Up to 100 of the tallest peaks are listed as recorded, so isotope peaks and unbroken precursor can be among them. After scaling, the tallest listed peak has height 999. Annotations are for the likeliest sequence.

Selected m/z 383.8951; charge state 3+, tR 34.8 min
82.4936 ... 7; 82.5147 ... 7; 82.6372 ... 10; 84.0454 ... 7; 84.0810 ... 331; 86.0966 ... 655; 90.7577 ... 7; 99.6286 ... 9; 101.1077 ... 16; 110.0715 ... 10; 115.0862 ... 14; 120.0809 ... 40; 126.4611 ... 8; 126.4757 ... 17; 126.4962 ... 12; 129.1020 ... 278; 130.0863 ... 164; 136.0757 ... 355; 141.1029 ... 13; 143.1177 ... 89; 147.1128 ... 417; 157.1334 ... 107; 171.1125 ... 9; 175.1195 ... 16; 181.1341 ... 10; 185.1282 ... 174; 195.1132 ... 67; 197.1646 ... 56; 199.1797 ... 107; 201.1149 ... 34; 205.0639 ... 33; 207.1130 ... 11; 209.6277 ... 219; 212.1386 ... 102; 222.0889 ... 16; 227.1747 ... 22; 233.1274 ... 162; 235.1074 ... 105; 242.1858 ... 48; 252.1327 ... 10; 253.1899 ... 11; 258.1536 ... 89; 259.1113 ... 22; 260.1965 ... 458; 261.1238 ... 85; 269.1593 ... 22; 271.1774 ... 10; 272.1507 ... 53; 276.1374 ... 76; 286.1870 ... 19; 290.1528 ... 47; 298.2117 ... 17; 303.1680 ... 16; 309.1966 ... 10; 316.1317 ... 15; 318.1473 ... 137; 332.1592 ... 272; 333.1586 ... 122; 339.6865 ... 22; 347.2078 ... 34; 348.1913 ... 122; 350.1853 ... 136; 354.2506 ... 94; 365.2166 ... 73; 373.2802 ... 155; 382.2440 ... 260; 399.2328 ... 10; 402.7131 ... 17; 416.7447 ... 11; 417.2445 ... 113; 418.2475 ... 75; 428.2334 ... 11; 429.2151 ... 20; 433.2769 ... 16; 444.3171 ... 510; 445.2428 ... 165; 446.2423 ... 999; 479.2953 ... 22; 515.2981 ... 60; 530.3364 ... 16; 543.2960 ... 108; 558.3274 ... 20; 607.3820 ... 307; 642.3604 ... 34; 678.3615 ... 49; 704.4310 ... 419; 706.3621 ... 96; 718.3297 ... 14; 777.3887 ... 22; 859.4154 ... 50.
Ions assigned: b4 at 446.2423, imm L/I at 86.0966, y4 at 444.3171, y2 at 260.1965, y6 at 704.4310, y1 at 147.1128, imm Y at 136.0757, imm K-NH3 at 84.0810, y5 at 607.3820, y1-H2O at 129.1020, internal PYA at 332.1592, b4-CH4SO at 382.2440, internal AI at 185.1282, internal IPYA at 445.2428, y1-NH3 at 130.0863, internal PY-CO at 233.1274, y3 at 373.2802, internal M(+15.99)GI at 318.1473, b3 at 333.1586, internal YAI at 348.1913, b5 at 543.2960, internal II-CO at 199.1797, internal AI-CO at 157.1334, internal YA at 235.1074, b2-CH4SO at 212.1386, b6 at 706.3621, internal GI-CO at 143.1177, internal PY at 261.1238, b2 at 276.1374, a4 at 418.2475, a5 at 515.2981, b5 2+ at 272.1507, a6 at 678.3615, y2-H2O at 242.1858, b6-CH4SO at 642.3604, internal M(+15.99)G at 205.0639, internal II at 227.1747, b2-NH3 at 259.1113, b7 at 777.3887, b3-CH4SO at 269.1593, b5-CH4SO at 479.2953, internal PYAII at 558.3274, b4-NH3 at 429.2151, internal AII at 298.2117, a1 at 101.1077, b3-NH3 at 316.1317, b4-H2O at 428.2334, internal YA-CO at 207.1130, internal GI at 171.1125
Best match: KM(+15.99)GIPYAIIK [99%]
Mods: oxidation on M2 | Formula: C54H92N12O13S | Theoretical neutral mass: 1148.6628 Da | Share of listed intensity explained: 85% | Cleavages seen: 8 of 9 | Protein: 60S ribosomal protein L8 (SMACR_03419, A0A8S8ZCL8) | Protein's organism: Sordaria macrospora | Order not shown by the fragments: K1-M2

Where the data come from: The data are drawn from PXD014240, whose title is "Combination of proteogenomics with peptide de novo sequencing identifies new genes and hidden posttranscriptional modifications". The analysed material came from Sordaria macrospora. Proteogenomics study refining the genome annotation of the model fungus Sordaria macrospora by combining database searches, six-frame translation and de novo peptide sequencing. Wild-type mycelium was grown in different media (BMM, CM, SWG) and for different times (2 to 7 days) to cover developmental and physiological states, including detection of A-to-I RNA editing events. Sample conditions: strain: R19027 (wild type); genotype: wild type; genome: PRJNA391581; material: mycelium; time: 7 days; medium: BMM liquid medium; method: trypsin digestion, pH 8. Enzyme: trypsin.